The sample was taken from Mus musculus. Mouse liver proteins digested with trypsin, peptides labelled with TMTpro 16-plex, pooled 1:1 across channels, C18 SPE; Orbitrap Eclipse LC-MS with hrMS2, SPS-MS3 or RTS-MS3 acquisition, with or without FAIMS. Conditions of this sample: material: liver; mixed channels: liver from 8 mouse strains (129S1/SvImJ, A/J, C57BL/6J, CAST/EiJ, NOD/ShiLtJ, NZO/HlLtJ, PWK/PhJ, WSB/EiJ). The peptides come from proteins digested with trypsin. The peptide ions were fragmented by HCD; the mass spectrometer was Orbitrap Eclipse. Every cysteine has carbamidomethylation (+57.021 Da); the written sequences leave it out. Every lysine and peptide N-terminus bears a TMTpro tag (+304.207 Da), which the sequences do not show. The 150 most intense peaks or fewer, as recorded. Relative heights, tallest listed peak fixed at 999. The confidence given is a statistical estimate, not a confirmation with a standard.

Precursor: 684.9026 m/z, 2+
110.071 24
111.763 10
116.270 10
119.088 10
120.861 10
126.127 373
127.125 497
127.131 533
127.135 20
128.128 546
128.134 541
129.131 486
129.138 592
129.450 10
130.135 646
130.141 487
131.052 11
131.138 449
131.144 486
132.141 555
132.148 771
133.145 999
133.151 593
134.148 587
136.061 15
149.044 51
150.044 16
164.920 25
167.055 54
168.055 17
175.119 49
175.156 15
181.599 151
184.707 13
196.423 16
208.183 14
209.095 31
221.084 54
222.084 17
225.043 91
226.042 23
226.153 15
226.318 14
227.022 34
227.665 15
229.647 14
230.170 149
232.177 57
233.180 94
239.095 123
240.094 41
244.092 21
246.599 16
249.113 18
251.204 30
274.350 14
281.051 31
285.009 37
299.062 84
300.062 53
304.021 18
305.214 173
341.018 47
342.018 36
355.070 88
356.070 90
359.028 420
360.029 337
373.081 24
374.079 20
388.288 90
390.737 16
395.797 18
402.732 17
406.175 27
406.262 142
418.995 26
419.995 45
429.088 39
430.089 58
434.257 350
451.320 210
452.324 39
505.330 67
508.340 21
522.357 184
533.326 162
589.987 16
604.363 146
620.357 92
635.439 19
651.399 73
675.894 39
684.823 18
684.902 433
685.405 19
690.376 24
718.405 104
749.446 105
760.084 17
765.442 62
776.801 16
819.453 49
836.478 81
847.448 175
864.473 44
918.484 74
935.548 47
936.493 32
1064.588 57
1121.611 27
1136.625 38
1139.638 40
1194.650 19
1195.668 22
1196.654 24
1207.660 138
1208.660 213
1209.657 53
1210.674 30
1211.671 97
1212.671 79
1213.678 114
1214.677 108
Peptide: EVANEAK
Estimated confidence: 99%
Error: +0.1 ppm; Backbone bonds with an ion: 6 of 6; Protein: Polymeric immunoglobulin receptor (Pigr, O70570); Taxon: Mus musculus; Order not shown by the fragments: none
Fragment assignments:
  451.320 y1
  522.357 y2
  651.399 y3
  765.442 y4
  836.478 y5
  935.548 y6
  434.257 b1
  533.326 b2
  604.363 b3
  718.405 b4
  847.448 b5
  918.484 b6
  819.453 y5-NH3
  406.262 a1
  505.330 a2
  675.894 p-H2O^2+
  684.902 p^2+
  305.214 cleaved tag
  126.127 tag reporter
  127.125 tag reporter
  127.131 tag reporter
  127.135 tag reporter
  128.128 tag reporter
  128.134 tag reporter
  129.131 tag reporter
  129.138 tag reporter
  130.135 tag reporter
  130.141 tag reporter
  131.138 tag reporter
  131.144 tag reporter
  132.141 tag reporter
  132.148 tag reporter
  133.145 tag reporter
  133.151 tag reporter
  134.148 tag reporter
  452.324 y1 isotope
  685.405 p^2+ isotope